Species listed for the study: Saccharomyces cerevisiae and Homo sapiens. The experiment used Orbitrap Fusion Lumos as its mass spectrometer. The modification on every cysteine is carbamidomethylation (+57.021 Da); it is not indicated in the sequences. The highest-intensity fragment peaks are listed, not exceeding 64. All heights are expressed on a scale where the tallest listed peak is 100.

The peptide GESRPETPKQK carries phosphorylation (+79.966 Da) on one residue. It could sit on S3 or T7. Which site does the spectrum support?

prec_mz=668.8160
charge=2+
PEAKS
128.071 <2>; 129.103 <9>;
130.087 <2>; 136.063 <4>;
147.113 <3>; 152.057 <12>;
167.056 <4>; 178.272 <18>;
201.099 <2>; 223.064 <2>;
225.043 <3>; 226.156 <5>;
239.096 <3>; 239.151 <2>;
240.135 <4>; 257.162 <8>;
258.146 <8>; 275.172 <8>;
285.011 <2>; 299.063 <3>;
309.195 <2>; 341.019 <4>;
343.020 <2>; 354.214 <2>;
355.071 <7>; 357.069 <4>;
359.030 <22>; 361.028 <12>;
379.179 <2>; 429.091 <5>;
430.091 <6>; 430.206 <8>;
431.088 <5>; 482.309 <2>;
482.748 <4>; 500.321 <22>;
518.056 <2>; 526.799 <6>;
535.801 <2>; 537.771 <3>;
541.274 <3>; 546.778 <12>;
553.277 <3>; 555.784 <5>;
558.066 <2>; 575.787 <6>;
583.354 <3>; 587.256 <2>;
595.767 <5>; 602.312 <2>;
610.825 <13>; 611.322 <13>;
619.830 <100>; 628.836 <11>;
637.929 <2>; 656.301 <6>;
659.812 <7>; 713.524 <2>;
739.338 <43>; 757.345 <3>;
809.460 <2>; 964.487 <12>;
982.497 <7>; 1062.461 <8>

So it is T7: GESRPET[Phospho]PKQK. T7 fits b4 at 430.206 and b6 at 656.301; the alternative, S3, fails to.

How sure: confident
Fragment ions:
129.103,y1-H2O
130.087,y1-NH3
147.113,y1
226.156,internal PK
257.162,y2-H2O
258.146,y2-NH3
275.172,y2
354.214,internal PKQ
430.206,b4
482.309,y4-H2O
482.748,b9-H3PO4(2+)
500.321,y4
526.799,y9-H3PO4(2+)
546.778,b10-H3PO4(2+)
575.787,y9(2+)
583.354,y5-H3PO4
587.256,b10-NH3(2+)
595.767,b10(2+)
619.830,p-H3PO4(2+)
656.301,b6
659.812,p-H2O(2+)
739.338,b7-H3PO4
809.460,y7-H3PO4
964.487,b9-H3PO4
1062.461,b9